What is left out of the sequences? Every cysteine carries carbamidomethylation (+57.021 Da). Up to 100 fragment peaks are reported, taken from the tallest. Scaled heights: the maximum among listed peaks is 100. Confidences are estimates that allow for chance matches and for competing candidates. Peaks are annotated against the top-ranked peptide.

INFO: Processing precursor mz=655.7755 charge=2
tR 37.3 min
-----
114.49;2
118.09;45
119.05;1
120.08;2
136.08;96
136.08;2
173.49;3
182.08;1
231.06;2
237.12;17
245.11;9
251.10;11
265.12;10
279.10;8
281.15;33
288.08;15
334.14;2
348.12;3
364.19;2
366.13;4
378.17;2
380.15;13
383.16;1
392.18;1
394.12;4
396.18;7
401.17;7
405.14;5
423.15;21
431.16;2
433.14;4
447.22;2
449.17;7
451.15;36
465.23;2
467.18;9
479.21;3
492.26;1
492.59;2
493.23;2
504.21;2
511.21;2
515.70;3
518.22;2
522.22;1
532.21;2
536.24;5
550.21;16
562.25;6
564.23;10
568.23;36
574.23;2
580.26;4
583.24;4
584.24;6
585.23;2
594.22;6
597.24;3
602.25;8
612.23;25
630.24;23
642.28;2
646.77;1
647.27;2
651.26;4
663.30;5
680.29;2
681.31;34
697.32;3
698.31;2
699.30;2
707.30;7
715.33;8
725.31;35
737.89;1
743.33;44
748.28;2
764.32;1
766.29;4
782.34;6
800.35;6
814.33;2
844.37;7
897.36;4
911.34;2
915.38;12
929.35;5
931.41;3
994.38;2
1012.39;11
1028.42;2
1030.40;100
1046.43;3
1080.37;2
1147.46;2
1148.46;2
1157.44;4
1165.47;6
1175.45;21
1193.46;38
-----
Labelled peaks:
mz,ion
118.09,y1
281.15,y2
396.18,y3
511.21,y4
568.23,y5
681.31,y6
844.37,y7
931.41,y8
1046.43,y9
265.12,b2
380.15,b3
467.18,b4
630.24,b5
743.33,b6
800.35,b7
915.38,b8
1030.40,b9
1193.46,b10
378.17,y3-H2O
550.21,y5-H2O
663.30,y6-H2O
1028.42,y9-H2O
449.17,b4-H2O
612.23,b5-H2O
725.31,b6-H2O
782.34,b7-H2O
897.36,b8-H2O
1012.39,b9-H2O
1175.45,b10-H2O
237.12,a2
602.25,a5
715.33,a6
1165.47,a10
646.77,prec-H2O 2+
231.06,int. DD
251.10,int. SY
279.10,int. YD
288.08,int. GDD
348.12,int. YDS-H2O
364.19,int. SYL
366.13,int. YDS
394.12,int. DDY
401.17,int. LGDD
451.15,int. GDDY
479.21,int. DSYL
136.08,immonium Y
Match: TYDSYLGDDYV (confident)
Calculated mass: 1309.5350 Da | Cleavages seen: 9 of 10 | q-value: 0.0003 | Species: Bos taurus | Cleavage: one end was not made by the enzyme | Residues whose order the peaks leave open: T1-Y2

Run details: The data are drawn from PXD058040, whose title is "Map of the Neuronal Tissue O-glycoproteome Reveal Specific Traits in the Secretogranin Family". Organism of origin: Homo sapiens. Sample conditions: strain: SH-SY5Y; material: conditioned culture medium (secretome); genotype: wild type; medium: serum-free RPMI. Cleavage enzyme: trypsin. Measured on Orbitrap Fusion (HCD).